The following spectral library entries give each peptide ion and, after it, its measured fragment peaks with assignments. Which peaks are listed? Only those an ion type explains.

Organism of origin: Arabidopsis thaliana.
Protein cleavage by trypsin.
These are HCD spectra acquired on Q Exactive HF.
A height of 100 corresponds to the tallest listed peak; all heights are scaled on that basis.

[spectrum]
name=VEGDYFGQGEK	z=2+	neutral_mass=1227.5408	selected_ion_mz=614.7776
[102.0554, 10] <immonium E>
[120.0808, 5] <immonium F>
[129.1024, 15] <y1-H2O>
[130.0859, 5] <y1-NH3>
[136.0759, 37] <immonium Y>
[201.1236, 82] <a2>
[229.1184, 56] <b2>
[286.1369, 4] <b3>
[333.1761, 6] <y3>
[518.2554, 35] <y5>
[665.3256, 24] <y6>
[828.3919, 24] <y7>
[943.4232, 4] <y8>
[1000.4368, 100] <y9>
[1129.4762, 19] <y10>
Confidence: confident

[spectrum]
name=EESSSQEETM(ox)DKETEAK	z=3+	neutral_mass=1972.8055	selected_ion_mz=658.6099
[102.0556, 42] <a1>
[129.1027, 51] <y1-H2O>
[130.0861, 13] <y1-NH3>
[147.0764, 41] <int(SS-CO)>
[147.1128, 33] <y1>
[157.0609, 20] <int(SS-H2O)>
[175.0717, 12] <int(SS)>
[216.0972, 9] <int(SQ)>
[218.1496, 81] <y2>
[231.0974, 73] <a2>
[241.0816, 100] <b2-H2O>
[258.1089, 14] <int(QE)>
[259.0927, 65] <b2>
[328.1150, 67] <b3-H2O>
[415.1494, 16] <b4-H2O>
[448.2432, 13] <y4>
[534.7520, 10] <y9++>
[663.7933, 48] <y11++>
[705.3804, 12] <y6>
[719.3130, 18] <y12-NH3++>
[727.8234, 18] <y12++>
[771.3372, 54] <y13++>
[814.8566, 11] <y14++>
[820.4178, 13] <y7>
[858.3641, 53] <y15++>
Confidence: confident

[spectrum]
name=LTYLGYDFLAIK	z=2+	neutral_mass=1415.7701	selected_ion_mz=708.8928
[120.0811, 11] <immonium F>
[129.1022, 10] <y1-H2O>
[136.0758, 100] <immonium Y>
[147.1125, 10] <y1>
[187.1437, 24] <a2>
[197.1279, 8] <b2-H2O>
[215.1387, 26] <b2>
[249.1597, 33] <int(YL-CO)>
[277.1556, 6] <int(YL)>
[331.2339, 8] <y3>
[334.1746, 6] <int(YLG)>
[360.1906, 52] <b3-H2O>
[378.2020, 8] <b3>
[444.3170, 6] <y4>
[869.4834, 7] <y7>
[926.4977, 71] <y8>
[1039.5739, 30] <y9>
[1202.6406, 21] <y10>
Confidence: confident

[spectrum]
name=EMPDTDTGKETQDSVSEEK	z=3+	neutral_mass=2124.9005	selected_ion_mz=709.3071
[102.0555, 4] <a1>
[104.0535, 3] <immonium M>
[129.1025, 15] <y1-H2O>
[147.1131, 10] <y1>
[185.0920, 87] <int(PD-CO)>
[186.1253, 3] <int(GK)>
[213.0869, 46] <int(PD)>
[233.0956, 100] <a2>
[243.0801, 10] <b2-H2O>
[258.1458, 12] <y2-H2O>
[261.0897, 35] <b2>
[276.1555, 25] <y2>
[314.1343, 21] <int(PDT)>
[429.1622, 25] <int(PDTD)>
[492.2312, 26] <y4>
[591.2998, 9] <y5>
[622.6137, 63] <y17+++>
[668.8175, 5] <y12++>
[678.3342, 25] <y6>
[719.3431, 18] <y13++>
[776.8547, 11] <y14++>
[793.3547, 21] <y7>
[818.3690, 3] <y15-H2O++>
[818.8594, 3] <y15-NH3++>
[827.3750, 41] <y15++>
[876.3832, 10] <y16-NH3++>
[884.8890, 30] <y16++>
[921.4194, 6] <y8>
[924.9158, 6] <y17-NH3++>
[933.4175, 85] <y17++>
[1022.4608, 10] <y9>
Confidence: confident

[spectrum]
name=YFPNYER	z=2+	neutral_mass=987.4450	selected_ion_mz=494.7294
[102.0553, 3] <immonium E>
[120.0811, 25] <immonium F>
[136.0758, 100] <immonium Y>
[175.1192, 12] <y1>
[212.1024, 4] <int(PN)>
[283.1439, 49] <a2>
[304.1611, 4] <y2>
[311.1389, 5] <b2>
[331.1520, 5] <y5-NH3++>
[339.6635, 25] <y5++>
[413.1980, 2] <y6++>
[467.2247, 6] <y3>
[564.2421, 2] <y4-NH3>
[581.2668, 14] <y4>
[661.2962, 4] <y5-NH3>
[678.3207, 77] <y5>
[825.3956, 1] <y6>
Confidence: confident

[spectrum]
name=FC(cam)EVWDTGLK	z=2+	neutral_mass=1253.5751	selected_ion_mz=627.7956
[102.0552, 4] <immonium E>
[120.0811, 100] <immonium F>
[129.1023, 20] <y1-H2O>
[130.0863, 9] <y1-NH3>
[133.0427, 6] <immonium C(cam)>
[147.1129, 15] <y1>
[159.0914, 2] <immonium W>
[260.1959, 2] <y2>
[262.0853, 4] <int(C(cam)E-CO)>
[280.1111, 14] <a2>
[290.0794, 14] <int(C(cam)E)>
[308.1062, 45] <b2>
[317.2176, 8] <y3>
[389.1476, 8] <int(C(cam)EV)>
[418.2671, 30] <y4>
[437.1500, 28] <b3>
[508.2238, 3] <a4>
[533.2936, 17] <y5>
[536.2127, 3] <b4>
[545.2584, 7] <y9-H2O++>
[554.2556, 6] <y9++>
[719.3726, 50] <y6>
[818.4448, 34] <y7>
[929.4650, 7] <y8-H2O>
[947.4844, 62] <y8>
[1107.5155, 13] <y9>
Confidence: confident